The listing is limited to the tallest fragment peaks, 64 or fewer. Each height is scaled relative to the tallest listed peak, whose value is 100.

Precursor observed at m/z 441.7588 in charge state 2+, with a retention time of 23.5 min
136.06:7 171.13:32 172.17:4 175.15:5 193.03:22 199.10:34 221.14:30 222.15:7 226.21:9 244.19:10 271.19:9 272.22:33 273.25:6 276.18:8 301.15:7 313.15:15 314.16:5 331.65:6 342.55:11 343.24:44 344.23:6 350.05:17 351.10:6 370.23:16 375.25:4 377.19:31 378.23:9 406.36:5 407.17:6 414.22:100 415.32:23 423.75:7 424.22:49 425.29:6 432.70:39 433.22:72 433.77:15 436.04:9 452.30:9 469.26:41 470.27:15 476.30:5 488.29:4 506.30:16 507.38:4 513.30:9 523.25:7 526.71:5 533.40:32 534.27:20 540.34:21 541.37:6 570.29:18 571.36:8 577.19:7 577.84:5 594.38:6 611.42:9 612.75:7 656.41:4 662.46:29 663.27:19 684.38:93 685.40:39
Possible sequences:
- VVNGVAAPR, 0.99
PTMs: none
Chemical formula: C38H67N13O11
Theoretical neutral mass: 881.5083 Da
Mass error: -5.9 ppm
Explained intensity: 53%
Backbone bonds with an ion: 7 of 8
From protein: Metalloendopeptidase (AB1Y20_018467, A0AB34JNE4)
Protein positions: 208-216
Organism: Prymnesium parvum
Measured neutral mass: 881.503 Da
Order not fixed by the main ion series: none
Matched peaks:
136.06 7 unassigned
171.13 32 a2
172.17 4 unassigned
175.15 5 y1
193.03 22 unassigned
199.10 34 b2
221.14 30 unassigned
222.15 7 unassigned
226.21 9 unassigned
244.19 10 unassigned
271.19 9 unassigned
272.22 33 y2
273.25 6 unassigned
276.18 8 unassigned
301.15 7 unassigned
313.15 15 b3
314.16 5 unassigned
331.65 6 unassigned
342.55 11 unassigned
343.24 44 y3
344.23 6 unassigned
350.05 17 unassigned
351.10 6 unassigned
370.23 16 b4
375.25 4 unassigned
377.19 31 unassigned
378.23 9 unassigned
406.36 5 unassigned
407.17 6 unassigned
414.22 100 y4
415.32 23 y4 13C
423.75 7 unassigned
424.22 49 unassigned
425.29 6 unassigned
432.70 39 prec-H2O++
433.22 72 unassigned
433.77 15 unassigned
436.04 9 unassigned
452.30 9 b5-NH3
469.26 41 b5
470.27 15 b5 13C
476.30 5 unassigned
488.29 4 unassigned
506.30 16 unassigned
507.38 4 unassigned
513.30 9 y5
523.25 7 b6-NH3
526.71 5 unassigned
533.40 32 unassigned
534.27 20 unassigned
540.34 21 b6
541.37 6 b6 13C
570.29 18 y6
571.36 8 y6 13C
577.19 7 unassigned
577.84 5 unassigned
594.38 6 b7-NH3
611.42 9 b7
612.75 7 unassigned
656.41 4 unassigned
662.46 29 unassigned
663.27 19 unassigned
684.38 93 y7
685.40 39 y7 13C

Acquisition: The sample originates from Prymnesium parvum. Recorded for this sample: strain: 12B1; material: lyophilized cell pellet; extract: tryptic peptides (urea/SDS lysate). The proteins had been digested by trypsin. Peptides were fragmented with CID and the spectra were recorded on Orbitrap Fusion. Fragment tolerance: 0.5 m/z.